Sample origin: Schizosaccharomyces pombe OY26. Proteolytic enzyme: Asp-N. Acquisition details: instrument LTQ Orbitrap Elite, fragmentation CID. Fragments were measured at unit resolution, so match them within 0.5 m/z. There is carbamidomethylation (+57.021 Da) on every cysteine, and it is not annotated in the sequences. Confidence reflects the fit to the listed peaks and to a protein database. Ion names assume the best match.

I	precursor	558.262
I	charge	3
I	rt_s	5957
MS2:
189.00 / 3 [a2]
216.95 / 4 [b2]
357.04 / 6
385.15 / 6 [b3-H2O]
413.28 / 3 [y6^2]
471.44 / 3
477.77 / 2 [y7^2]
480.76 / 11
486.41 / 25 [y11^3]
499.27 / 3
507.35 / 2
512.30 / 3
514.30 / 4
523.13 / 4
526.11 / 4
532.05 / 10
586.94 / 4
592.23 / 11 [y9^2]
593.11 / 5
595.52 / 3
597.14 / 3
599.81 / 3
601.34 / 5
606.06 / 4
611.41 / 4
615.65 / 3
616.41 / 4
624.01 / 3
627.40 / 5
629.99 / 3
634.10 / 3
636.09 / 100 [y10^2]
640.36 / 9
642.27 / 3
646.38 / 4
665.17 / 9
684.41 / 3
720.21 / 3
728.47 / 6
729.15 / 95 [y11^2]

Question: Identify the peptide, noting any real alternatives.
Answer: {"DTWSDNELRTWLH": "99%"}

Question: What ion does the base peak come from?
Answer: Ion y10^2 is the peak at m/z 636.09: the last 10 residues (SDNELRTWLH), charge 2+.